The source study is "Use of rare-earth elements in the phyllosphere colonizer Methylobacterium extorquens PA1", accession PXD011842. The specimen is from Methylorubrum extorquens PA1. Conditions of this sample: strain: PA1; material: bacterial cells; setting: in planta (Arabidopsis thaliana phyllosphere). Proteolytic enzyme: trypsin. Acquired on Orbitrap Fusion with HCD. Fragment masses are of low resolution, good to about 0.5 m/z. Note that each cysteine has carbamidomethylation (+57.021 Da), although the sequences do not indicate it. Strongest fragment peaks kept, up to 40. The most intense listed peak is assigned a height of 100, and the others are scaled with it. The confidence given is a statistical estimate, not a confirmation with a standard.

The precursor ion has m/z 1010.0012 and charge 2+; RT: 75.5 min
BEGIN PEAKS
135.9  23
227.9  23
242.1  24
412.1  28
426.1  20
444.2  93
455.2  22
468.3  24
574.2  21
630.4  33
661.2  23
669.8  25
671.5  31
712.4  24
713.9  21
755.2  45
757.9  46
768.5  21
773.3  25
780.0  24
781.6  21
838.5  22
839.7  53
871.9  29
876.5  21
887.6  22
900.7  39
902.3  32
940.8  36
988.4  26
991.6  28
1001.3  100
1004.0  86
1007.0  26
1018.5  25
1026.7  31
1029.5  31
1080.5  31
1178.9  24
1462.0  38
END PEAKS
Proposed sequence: EVDTLLDEFAQKADPAEK, probable
Precursor mass error: +1.7 ppm
Intensity explained: 26%
Bonds covered: 5 of 17
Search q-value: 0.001
Precursor neutral mass: 2017.988 Da
Peaks accounted for:
mz,ion
1001.3,precursor-H2O++
444.2,y4+
1462.0,y13+
630.4,y6+
671.5,b6+
838.5,y15++
768.5,b7-H2O+